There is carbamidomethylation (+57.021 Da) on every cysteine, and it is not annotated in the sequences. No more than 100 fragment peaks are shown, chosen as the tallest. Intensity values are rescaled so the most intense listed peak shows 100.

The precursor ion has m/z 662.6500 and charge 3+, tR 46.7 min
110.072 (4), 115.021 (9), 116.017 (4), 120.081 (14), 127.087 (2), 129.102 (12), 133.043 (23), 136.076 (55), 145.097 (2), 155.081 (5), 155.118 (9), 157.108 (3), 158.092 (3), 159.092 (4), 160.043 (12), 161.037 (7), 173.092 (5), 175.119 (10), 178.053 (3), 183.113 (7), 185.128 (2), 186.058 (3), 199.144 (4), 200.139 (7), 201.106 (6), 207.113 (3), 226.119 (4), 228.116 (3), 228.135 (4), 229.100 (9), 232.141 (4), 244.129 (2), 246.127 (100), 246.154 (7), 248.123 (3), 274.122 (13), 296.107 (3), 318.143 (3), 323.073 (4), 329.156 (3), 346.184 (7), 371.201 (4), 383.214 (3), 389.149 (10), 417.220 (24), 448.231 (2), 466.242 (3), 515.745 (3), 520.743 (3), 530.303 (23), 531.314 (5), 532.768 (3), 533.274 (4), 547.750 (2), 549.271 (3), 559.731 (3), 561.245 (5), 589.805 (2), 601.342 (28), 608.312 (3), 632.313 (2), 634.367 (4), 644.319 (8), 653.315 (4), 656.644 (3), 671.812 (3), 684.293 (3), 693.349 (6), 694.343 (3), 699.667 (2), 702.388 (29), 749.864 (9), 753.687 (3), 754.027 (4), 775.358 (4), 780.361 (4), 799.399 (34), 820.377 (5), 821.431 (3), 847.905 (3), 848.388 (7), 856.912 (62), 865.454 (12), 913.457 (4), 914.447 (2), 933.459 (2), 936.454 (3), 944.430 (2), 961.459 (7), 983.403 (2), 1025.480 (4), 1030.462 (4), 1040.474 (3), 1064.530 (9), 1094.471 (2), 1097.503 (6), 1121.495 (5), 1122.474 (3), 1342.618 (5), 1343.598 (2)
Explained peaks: y(1) = 175.12; y(2) = 232.14; y(3) = 346.18; y(4) = 417.22; y(5) = 530.30; y(6) = 601.34; y(7) = 702.39; y(8) = 865.45; y(9) = 1025.48; y(12) = 1342.62; y(12) 2+ = 671.81; y(13) 2+ = 749.86; y(14) 2+ = 799.40; y(15) 2+ = 856.91; y(16) 2+ = 913.46; b(2) = 274.12; b(3) = 389.15; b(5) = 644.32; b(8) = 961.46; b(9) = 1121.50; b(9) 2+ = 561.25; y(1)-H2O = 157.11; y(1)-NH3 = 158.09; y(3)-NH3 = 329.16; y(15)-H2O 2+ = 847.91; b(8)-NH3 = 944.43; b(11)-H2O 2+ = 684.29; a(1) = 133.04; a(2) = 246.13; a(8) = 933.46; prec-H2O 3+ = 656.64; PG-CO internal = 127.09; TA-CO internal = 145.10; PG internal = 155.08; TA internal = 173.09; AL internal = 185.13; PGY internal = 318.14; DVR internal = 371.20; imm(Y) = 136.08
Sequence: CIDVRPGYCYTALANGR
Confidence: 0.99
Could also be: nothing close
Share of listed intensity explained: 66%
Bonds covered: 14 of 16
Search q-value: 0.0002
Species: Felis catus
Measured neutral mass: 1984.928 Da

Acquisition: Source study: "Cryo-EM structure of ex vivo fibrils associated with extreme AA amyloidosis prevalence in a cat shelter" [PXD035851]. Species sampled: Felis catus. AA amyloid fibrils were extracted post-mortem from the kidney of a domestic short hair cat that died of renal failure in a shelter with high AA amyloidosis prevalence. The fibril extract was analysed by cryo-EM for structure and by LC-MS/MS to identify the fibril protein (serum amyloid A). There is a single proteomics run and no comparison groups. Kidney amyloid fibrils extracted by collagenase digestion, Tris-EDTA homogenisation and water extraction; urea/DTT solubilised, alkylated, trypsin digested, C18 cleanup; nanoLC C18 70 min gradient, Q Exactive positive mode, top-10 HCD DDA. The sample: strain: domestic short hair; material: kidney; health: AA amyloidosis with renal failure; setting: animal shelter. Enzyme: trypsin. Acquired on Q Exactive with HCD.